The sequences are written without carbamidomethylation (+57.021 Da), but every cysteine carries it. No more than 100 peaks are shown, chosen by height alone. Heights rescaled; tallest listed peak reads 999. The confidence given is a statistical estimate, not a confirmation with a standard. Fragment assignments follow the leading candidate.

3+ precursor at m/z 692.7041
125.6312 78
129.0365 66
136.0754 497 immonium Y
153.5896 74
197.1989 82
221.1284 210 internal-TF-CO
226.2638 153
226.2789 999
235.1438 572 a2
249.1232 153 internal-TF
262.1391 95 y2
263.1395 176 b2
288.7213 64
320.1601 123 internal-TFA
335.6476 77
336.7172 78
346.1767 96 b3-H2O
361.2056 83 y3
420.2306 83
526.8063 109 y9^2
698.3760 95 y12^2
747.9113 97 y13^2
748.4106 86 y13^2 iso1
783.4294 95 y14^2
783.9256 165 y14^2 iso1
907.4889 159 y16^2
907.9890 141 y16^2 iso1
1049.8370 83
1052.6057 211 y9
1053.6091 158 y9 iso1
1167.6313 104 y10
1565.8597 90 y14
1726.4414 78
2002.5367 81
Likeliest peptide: YVTFAVEVDPERPVLVDK [fairly high, 90%]
Chemical formula: C96H150N22O29 | Mass error: -1.7 ppm | Matched intensity: 64% | Source protein: Carbamoyl phosphate synthase arginine-specific large chain, chloroplastic (CHLRE_08g358580v5, A0A2K3DGA4) | Protein positions: 828-845 | Species: Chlamydomonas reinhardtii | Precursor neutral mass: 2075.090 Da

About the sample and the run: The study's record names Synechocystis sp. PCC 6803 and Chlamydomonas reinhardtii. Recorded for this sample: extract: co-immunoprecipitation eluate, in-gel trypsin digest. The proteins were cleaved with trypsin. Fragmentation type: HCD.